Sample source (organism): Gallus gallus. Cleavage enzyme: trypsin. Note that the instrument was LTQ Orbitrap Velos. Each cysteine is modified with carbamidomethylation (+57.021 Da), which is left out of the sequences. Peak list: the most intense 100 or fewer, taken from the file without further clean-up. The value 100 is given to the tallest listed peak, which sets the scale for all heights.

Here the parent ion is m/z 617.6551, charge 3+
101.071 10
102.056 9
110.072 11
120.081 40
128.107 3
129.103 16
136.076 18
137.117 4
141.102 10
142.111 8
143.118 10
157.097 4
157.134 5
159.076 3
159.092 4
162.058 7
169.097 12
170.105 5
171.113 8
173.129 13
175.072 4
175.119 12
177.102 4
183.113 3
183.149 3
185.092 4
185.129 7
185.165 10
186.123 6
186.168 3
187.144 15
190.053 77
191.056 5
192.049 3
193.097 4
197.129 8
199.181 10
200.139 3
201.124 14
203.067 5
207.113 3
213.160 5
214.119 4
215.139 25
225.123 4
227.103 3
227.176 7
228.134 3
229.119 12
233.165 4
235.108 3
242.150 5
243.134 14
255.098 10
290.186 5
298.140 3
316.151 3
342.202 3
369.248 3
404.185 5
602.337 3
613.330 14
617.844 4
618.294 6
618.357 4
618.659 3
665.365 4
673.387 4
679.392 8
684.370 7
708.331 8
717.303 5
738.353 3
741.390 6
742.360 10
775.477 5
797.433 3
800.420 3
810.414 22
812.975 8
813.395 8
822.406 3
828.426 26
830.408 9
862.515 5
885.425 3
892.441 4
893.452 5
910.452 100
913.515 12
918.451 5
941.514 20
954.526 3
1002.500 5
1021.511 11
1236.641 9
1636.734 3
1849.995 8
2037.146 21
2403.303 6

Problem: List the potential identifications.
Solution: R(+10)GELFAGSLPAEEDALR(+10)
ID confidence: high, 99%

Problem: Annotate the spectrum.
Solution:
immonium E: 102.056
immonium F: 120.081
y1: 185.129
b2-NH3: 207.113
b4-NH3++: 225.123
internal-PAE: 298.140
y3: 369.248
b5: 613.330
b6: 684.370
b7: 741.390
y6: 742.360
b8-H2O: 810.414
y7: 813.395
b8: 828.426
y8-H2O: 892.441
y8: 910.452
a9: 913.515
b9: 941.514